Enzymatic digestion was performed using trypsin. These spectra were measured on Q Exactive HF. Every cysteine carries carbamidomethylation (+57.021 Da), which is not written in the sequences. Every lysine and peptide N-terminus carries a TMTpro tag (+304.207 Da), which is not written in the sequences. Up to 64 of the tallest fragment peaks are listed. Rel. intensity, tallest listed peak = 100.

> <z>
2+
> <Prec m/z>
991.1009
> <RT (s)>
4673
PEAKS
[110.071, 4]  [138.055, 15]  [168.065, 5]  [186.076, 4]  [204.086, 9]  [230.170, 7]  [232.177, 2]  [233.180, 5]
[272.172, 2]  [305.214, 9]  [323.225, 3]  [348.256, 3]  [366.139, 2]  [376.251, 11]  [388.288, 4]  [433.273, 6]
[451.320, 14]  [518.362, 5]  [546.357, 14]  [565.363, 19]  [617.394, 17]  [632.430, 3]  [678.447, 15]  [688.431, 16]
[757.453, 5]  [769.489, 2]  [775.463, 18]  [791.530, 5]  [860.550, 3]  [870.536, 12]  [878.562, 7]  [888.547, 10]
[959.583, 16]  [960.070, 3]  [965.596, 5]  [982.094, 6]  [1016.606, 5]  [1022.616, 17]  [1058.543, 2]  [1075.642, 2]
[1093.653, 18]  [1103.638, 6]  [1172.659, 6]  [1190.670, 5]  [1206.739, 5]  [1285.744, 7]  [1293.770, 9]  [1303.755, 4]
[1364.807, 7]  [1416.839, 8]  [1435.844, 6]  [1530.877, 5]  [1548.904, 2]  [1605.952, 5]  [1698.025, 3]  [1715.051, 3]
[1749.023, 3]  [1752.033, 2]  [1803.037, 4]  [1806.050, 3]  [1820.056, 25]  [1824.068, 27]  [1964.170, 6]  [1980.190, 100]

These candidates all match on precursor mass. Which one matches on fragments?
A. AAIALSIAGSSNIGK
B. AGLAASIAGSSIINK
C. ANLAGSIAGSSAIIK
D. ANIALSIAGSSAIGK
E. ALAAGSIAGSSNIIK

B, i.e. AGLAASIAGSSIINK.

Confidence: 0.99
Matched peaks: 451.320 y1, 565.363 y2, 678.447 y3, 791.530 y4, 878.562 y5, 965.596 y6, 1022.616 y7, 1093.653 y8, 1206.739 y9, 1293.770 y10, 1364.807 y11, 1435.844 y12, 1605.952 y14, 376.251 b1, 433.273 b2, 546.357 b3, 617.394 b4, 688.431 b5, 775.463 b6, 888.547 b7, 959.583 b8, 1016.606 b9, 1103.638 b10, 1190.670 b11, 1303.755 b12, 1416.839 b13, 1530.877 b14, 860.550 y5-H2O, 1075.642 y8-H2O, 757.453 b6-H2O, 870.536 b7-H2O, 1172.659 b11-H2O, 1285.744 b12-H2O, 348.256 a1, 518.362 a3, 982.094 p-H2O(2+), 305.214 tag ion